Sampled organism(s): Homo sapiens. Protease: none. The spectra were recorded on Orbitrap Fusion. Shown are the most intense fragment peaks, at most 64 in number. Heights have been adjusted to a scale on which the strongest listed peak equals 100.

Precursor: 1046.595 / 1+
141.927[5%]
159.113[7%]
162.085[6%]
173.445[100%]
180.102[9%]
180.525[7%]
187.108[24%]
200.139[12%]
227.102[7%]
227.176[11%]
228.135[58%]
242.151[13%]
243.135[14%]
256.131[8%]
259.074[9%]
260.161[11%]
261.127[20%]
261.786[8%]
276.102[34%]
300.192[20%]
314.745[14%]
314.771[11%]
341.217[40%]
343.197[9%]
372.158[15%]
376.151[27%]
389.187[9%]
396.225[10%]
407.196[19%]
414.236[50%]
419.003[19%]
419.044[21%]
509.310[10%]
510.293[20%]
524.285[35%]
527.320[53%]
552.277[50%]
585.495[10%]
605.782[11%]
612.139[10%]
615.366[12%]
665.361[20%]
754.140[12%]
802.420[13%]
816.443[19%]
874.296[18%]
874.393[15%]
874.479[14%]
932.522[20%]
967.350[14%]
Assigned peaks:
y2	260.161
y3	407.196
b2	187.108
b3	300.192
b4	414.236
b5	527.320
y2-18	242.151
y3-64	343.197
y3-18	389.187
b4-18	396.225
b5-18	509.310
b5-17	510.293
a2	159.113
INI internal	341.217
Interpretation: SVINILM[Oxidation]QL (almost certain)
Modified residues: oxidation on M7
Theoretical neutral mass: 1045.5842 Da
Bonds covered: 6 of 8
Organism: Homo sapiens
Measured neutral mass: 1045.588 Da
Stretches of unproven order: S1-V2, Q8-L9